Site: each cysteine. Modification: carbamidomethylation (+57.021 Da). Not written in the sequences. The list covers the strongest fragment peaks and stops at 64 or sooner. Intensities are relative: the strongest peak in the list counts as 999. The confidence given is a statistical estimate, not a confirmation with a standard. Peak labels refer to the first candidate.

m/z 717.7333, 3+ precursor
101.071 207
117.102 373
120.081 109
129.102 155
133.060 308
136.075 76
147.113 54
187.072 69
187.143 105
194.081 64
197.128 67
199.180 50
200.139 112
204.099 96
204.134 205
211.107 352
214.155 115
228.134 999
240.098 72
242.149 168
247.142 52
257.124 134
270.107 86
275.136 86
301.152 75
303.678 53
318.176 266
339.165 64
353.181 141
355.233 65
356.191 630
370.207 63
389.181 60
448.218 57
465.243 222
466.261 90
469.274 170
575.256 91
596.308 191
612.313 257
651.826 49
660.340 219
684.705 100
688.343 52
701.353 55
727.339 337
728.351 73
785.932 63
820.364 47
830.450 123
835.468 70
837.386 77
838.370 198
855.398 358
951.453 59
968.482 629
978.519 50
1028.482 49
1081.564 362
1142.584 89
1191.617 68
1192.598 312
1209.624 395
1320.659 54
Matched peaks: 136.075 -> immonium Y, 197.128 -> b2, 684.705 -> y19³⁺, 785.932 -> y14²⁺, 830.450 -> y7, 835.468 -> y15²⁺
Peptide candidates:
#1 VPGDIVAEELGIKPNIPAYR - 60%

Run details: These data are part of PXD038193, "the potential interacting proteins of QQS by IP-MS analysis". The sample under study is from Arabidopsis thaliana. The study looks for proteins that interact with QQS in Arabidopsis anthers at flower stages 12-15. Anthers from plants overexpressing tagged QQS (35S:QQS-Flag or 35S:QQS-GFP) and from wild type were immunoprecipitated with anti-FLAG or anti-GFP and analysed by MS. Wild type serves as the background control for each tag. Experimental condition: material: anthers; time: flower stage 12-15; genotype: QQS overexpression (35S:QQS-Flag); extract: anti-FLAG immunoprecipitation. For digestion, trypsin was used. Instrument used: LTQ. Fragmentation used: HCD.